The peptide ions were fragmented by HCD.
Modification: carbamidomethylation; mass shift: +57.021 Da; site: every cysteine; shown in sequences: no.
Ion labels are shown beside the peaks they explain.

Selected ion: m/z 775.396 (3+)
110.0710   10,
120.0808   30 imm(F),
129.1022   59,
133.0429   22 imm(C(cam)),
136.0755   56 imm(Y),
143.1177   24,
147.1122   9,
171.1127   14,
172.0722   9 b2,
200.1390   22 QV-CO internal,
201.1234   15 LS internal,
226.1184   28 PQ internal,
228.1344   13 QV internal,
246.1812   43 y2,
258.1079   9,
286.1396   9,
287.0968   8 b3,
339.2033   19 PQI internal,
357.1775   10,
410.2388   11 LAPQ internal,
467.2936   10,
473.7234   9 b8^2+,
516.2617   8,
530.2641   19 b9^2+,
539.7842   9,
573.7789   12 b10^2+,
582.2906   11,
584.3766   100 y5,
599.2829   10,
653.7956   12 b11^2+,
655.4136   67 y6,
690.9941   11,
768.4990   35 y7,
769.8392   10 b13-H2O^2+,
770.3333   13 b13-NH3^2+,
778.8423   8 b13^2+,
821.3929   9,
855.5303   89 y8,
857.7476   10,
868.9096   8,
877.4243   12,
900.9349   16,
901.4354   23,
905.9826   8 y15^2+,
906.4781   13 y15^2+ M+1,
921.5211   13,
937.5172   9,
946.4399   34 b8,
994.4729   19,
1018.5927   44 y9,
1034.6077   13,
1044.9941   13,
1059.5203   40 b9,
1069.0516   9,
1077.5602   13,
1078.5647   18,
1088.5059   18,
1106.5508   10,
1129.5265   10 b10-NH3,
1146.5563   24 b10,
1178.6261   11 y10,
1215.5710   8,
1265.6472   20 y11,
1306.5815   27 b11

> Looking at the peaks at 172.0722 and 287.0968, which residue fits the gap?
The residue mass of aspartate (D) is 115.0269, which matches the gap of 115.0246.

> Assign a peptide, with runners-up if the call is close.
GNDQVRFELSCYSLAPQIKV
Probability: 0.99

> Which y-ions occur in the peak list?
y2, y5, y6, y7, y8, y9, y10, y11 and y15.